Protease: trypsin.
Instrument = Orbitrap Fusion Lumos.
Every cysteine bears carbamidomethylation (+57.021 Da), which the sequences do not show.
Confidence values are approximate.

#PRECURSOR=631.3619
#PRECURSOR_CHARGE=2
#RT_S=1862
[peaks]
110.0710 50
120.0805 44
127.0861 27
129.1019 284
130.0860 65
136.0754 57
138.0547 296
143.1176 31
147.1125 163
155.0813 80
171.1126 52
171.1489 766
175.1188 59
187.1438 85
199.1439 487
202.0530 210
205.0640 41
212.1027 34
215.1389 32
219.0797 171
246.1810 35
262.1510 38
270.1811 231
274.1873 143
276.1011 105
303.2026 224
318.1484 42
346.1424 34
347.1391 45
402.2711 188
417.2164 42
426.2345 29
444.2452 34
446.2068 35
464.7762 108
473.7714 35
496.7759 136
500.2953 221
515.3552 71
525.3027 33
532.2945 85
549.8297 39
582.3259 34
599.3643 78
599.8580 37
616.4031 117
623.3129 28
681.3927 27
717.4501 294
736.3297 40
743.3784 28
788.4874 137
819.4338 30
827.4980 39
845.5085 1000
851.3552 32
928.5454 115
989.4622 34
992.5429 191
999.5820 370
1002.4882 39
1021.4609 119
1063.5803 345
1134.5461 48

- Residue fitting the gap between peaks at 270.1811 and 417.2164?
  The difference is 147.0353, which corresponds to methionine (M) with oxidation, residue mass 147.0354.

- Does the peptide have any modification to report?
  Yes, record oxidation on M4.

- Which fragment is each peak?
  147.11 = y1+ +K; 246.18 = y2+ +V; 303.20 = y3+ +G; 402.27 = y4+ +V; 515.36 = y5+ +I; 616.40 = y6+ +T; 717.45 = y7+ +T; 788.49 = y8+ +A; 845.51 = y9+ +G; 992.54 = y10+ +M[Oxidation]; 496.78 = y10++; 1063.58 = y11+ +A; 532.29 = y11++; 199.14 = b2+ +VV; 270.18 = b3+ +A; 417.22 = b4+ +M[Oxidation]; 129.10 = y1-H2O+; 130.09 = y1-NH3+; 827.50 = y9-H2O+; 928.55 = y10-CH4SO+; 464.78 = y10-CH4SO++; 999.58 = y11-CH4SO+; 500.30 = y11-CH4SO++; 582.33 = b7-CH4SO+; 171.15 = a2+; 599.36 = parent-CH4SO++; 143.12 = internal VA-CO; 171.11 = internal VA; 187.14 = internal TI-CO; 205.06 = internal M[Oxidation]G; 215.14 = internal TI; 219.08 = internal AM[Oxidation]; 276.10 = internal AM[Oxidation]G; 318.15 = internal VAM[Oxidation]; 347.14 = internal AM[Oxidation]GA

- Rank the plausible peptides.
  VVAM[Oxidation]GATTIVGVK
Estimated confidence: 99%
Likely interfering peptide: KLGLDTDMDVR, charge 2, m/z 631.82; its peaks: 175.12 = y1+; 274.19 = y2+; 736.33 = y6+; 851.36 = y7+; 989.46 = b9+; 1021.46 = y9+; 1134.55 = y10+